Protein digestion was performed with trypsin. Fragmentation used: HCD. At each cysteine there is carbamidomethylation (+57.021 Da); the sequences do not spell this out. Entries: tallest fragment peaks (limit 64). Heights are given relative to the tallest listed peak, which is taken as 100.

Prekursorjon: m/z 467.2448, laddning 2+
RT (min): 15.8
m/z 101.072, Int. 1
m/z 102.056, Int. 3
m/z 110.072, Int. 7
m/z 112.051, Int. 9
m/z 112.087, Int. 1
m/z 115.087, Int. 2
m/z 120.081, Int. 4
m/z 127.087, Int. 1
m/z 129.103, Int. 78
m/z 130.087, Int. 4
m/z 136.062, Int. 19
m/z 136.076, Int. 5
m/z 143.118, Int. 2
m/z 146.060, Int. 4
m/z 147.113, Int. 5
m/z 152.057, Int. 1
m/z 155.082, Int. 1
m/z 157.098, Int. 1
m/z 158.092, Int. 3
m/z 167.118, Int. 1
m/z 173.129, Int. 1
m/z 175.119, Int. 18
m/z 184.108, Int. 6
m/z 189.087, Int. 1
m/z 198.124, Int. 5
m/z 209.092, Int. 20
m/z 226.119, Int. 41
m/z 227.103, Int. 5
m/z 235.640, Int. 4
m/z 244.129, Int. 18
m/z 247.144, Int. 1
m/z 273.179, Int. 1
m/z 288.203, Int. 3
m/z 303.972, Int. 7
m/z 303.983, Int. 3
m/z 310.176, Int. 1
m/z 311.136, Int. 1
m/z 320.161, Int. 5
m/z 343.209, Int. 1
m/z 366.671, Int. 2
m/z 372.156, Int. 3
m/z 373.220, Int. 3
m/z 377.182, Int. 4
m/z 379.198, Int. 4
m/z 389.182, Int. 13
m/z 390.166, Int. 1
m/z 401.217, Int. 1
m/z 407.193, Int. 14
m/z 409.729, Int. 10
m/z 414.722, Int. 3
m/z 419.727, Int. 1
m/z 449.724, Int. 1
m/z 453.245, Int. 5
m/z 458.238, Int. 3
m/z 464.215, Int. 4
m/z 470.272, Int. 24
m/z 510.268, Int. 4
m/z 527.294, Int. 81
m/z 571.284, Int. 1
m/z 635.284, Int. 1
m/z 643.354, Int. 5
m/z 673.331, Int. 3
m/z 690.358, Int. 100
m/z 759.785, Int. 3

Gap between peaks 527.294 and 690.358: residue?
Difference 163.064, in line with tyrosine (Y) (residue mass 163.063).

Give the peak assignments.
112.087 [R-NH3 immonium], 127.087 [internal GP-CO], 136.076 [Y immonium], 155.082 [internal GP], 158.092 [y1-NH3+], 175.119 [y1+], 226.119 [b2-H2O+], 227.103 [b2-NH3+], 235.640 [y4++], 244.129 [b2+], 373.220 [y3+], 379.198 [a3+], 389.182 [b3-H2O+], 390.166 [b3-NH3+], 401.217 [y7-NH3++], 407.193 [b3+], 409.729 [y7++], 453.245 [y4-NH3+], 458.238 [precursor-H2O++], 464.215 [b4+], 470.272 [y4+], 510.268 [y5-NH3+], 527.294 [y5+], 673.331 [y6-NH3+], 690.358 [y6+]

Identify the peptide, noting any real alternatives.
1) DKYGPPTR - 99%

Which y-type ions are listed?
y1, y3, y4, y5, y6 and y7.

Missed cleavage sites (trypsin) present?
1: after K2.